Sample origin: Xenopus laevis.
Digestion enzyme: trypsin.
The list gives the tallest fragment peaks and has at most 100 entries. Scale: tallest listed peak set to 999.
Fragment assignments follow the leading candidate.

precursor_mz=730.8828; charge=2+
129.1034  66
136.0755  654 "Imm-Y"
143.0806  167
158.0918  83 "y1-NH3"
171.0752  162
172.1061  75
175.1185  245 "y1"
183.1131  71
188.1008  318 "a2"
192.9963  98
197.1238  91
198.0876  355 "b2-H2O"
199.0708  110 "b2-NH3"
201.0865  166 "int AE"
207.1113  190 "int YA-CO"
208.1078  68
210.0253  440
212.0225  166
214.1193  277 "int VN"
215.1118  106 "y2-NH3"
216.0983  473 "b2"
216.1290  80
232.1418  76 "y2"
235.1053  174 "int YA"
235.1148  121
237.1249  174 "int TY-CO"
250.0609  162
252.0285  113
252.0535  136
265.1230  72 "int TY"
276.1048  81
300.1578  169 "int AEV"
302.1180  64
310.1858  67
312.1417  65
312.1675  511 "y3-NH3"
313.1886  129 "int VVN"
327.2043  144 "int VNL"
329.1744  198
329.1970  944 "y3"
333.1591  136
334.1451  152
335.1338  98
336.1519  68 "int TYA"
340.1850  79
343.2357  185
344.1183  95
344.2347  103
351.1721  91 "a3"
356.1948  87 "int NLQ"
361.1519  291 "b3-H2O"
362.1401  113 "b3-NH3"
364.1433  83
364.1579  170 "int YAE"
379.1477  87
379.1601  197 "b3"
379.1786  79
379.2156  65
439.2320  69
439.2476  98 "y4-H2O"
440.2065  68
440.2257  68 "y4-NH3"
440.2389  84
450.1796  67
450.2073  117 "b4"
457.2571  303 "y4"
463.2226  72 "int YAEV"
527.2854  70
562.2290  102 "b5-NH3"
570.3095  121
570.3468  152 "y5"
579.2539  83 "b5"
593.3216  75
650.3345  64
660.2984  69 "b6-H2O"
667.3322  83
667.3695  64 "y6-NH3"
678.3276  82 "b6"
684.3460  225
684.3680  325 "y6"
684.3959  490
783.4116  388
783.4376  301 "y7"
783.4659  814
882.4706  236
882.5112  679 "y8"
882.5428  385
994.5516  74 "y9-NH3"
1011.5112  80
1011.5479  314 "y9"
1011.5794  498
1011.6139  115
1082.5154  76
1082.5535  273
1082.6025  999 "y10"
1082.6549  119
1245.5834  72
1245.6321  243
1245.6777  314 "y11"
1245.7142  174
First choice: NTYAEVVNLQPGR
Match probability: 0.99
Other contenders: none found
Modified residues: none; Calculated mass: 1459.7419 Da; Error: +6.2 ppm; Intensity explained: 55%; Protein match: Fibronectin (LOC121393057, A0A1L8EWN9); Location: 957-969; Organism: Xenopus laevis; Observed mass: 1459.751 Da; Order not fixed by the main ion series: N1-T2